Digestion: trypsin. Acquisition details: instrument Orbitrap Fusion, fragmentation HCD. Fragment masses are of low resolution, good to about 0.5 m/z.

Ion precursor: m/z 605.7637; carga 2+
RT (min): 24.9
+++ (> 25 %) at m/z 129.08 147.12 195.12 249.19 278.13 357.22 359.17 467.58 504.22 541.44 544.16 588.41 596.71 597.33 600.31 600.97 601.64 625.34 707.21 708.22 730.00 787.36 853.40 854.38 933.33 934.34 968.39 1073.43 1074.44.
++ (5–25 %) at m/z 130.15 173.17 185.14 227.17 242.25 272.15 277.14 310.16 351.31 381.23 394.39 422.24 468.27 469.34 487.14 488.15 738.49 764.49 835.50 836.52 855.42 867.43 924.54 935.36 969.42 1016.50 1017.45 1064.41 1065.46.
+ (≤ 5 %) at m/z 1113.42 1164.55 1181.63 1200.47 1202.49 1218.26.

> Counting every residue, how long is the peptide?
Number of residues: 10.

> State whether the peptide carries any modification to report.
Nope.

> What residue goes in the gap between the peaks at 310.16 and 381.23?
Gap: 71.07 | Match: alanine (A) | Residue mass: 71.04

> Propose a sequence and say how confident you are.
HGDAYYPEMK 99%

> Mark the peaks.
y1-H2O (129.08) | y1 (147.12) | b2 (195.12) | y2 (278.13) | b3 (310.16) | b4 (381.23) | y4-NH3 (487.14) | y4 (504.22) | b5 (544.16) | precursor-H2O++ (596.71) | b6 (707.21) | b6 iso1 (708.22) | b8 (933.33) | y8 (1016.50) | y8 iso1 (1017.45) | b9 (1064.41) | b9 iso1 (1065.46) | y9 (1073.43)

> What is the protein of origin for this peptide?
Serine/threonine-protein kinase PAK 5 (Pak5, Q8C015), residues 177 to 186.